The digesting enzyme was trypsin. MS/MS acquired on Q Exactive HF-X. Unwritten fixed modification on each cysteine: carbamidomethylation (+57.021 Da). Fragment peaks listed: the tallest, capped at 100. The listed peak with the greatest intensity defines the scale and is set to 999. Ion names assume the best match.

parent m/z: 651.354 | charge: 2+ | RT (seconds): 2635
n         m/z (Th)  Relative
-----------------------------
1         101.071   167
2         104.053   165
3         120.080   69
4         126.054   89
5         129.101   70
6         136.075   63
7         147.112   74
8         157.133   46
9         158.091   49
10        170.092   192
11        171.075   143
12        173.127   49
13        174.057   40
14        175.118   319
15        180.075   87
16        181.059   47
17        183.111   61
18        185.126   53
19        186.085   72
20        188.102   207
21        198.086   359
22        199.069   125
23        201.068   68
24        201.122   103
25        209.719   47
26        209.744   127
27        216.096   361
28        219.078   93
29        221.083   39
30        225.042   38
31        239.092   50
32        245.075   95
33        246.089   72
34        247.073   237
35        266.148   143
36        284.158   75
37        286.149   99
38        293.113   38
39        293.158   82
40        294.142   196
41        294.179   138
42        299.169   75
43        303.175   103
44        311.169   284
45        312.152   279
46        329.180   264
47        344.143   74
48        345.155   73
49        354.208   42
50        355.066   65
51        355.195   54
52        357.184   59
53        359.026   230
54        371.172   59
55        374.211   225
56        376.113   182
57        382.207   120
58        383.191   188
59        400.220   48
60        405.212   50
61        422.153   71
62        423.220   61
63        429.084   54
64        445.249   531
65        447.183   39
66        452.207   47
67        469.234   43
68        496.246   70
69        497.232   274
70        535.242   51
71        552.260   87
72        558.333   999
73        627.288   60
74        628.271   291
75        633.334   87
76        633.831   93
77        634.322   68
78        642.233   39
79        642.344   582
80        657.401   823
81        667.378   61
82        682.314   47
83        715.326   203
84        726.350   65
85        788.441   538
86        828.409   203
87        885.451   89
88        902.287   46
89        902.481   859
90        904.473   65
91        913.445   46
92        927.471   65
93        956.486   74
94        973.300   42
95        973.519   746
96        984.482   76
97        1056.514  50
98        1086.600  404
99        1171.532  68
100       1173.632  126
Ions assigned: 175.118 (y1 +R) | 303.175 (y2 +Q) | 374.211 (y3 +A) | 445.249 (y4 +A) | 558.333 (y5 +L) | 657.401 (y6 +V) | 788.441 (y7 +M) | 902.481 (y8 +N) | 973.519 (y9 +A) | 1086.600 (y10 +L) | 1173.632 (y11 +S) | 216.096 (b2 +QS) | 329.180 (b3 +L) | 400.220 (b4 +A) | 158.091 (y1-NH3) | 286.149 (y2-NH3) | 357.184 (y3-NH3) | 885.451 (y8-NH3) | 956.486 (y9-NH3) | 198.086 (b2-H2O) | 199.069 (b2-NH3) | 311.169 (b3-H2O) | 312.152 (b3-NH3) | 382.207 (b4-H2O) | 383.191 (b4-NH3) | 496.246 (b5-H2O) | 497.232 (b5-NH3) | 627.288 (b6-H2O) | 628.271 (b6-NH3) | 726.350 (b7-H2O) | 101.071 (a1) | 188.102 (a2) | 642.344 (parent-H2O^2) | 157.133 (int(LA-CO)) | 173.127 (int(SL-CO)) | 183.111 (int(SL-H2O)) | 185.126 (int(LA)) | 186.085 (int(AN)) | 201.122 (int(SL)) | 246.089 (int(NM)) | 299.169 (int(LAN)) | 345.155 (int(NMV)) | 104.053 (imm(M))
Peptide candidates:
- QSLANMVLAAQR (confident, 99%)
PTMs: none
Molecular formula: C54H96N18O17S
Calculated mass: 1300.6922 Da
Intensity explained: 69%
Cleavages seen: 11 of 11
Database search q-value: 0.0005
Neutral mass: 1300.693 Da
Order not shown by the fragments: none
Further peaks fit a co-eluting peptide: MDEVIYEEFK, 2+, precursor 651.80. Ions: 147.112 (y1) | 247.073 (b2) | 294.179 (y2) | 376.113 (b3) | 423.220 (y3) | 552.260 (y4) | 715.326 (y5) | 828.409 (y6) | 927.471 (y7) | 1056.514 (y8)